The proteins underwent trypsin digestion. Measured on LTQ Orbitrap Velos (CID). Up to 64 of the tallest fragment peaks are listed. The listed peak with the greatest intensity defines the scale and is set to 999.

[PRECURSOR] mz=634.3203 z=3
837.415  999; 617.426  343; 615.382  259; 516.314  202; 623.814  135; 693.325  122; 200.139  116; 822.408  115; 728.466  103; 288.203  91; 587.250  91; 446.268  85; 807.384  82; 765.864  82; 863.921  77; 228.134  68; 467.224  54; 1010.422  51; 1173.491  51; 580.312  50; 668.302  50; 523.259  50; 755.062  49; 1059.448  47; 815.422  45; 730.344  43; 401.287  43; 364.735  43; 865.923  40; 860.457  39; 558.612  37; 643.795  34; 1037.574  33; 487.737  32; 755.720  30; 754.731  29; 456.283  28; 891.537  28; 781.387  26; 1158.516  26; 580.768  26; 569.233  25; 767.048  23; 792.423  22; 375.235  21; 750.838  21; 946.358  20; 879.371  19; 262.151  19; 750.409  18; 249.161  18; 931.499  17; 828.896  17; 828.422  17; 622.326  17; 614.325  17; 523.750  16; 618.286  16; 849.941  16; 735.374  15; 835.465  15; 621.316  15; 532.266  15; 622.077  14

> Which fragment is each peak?
y2 +IR (288.203) | y3 +L (401.287) | y4 +D (516.314) | y5 +V (615.382) | y6 +I (728.466) | y6++ (364.735) | y7 +Y (891.537) | y7++ (446.268) | y13++ (837.415) | y13+++ (558.612) | b2 +NI (228.134) | b8 (1010.422) | b9 +Y (1173.491) | y13-NH3++ (828.896) | b5-NH3 (618.286) | a2 (200.139)

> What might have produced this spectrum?
NIPFYDEMYIVDLIR (secure)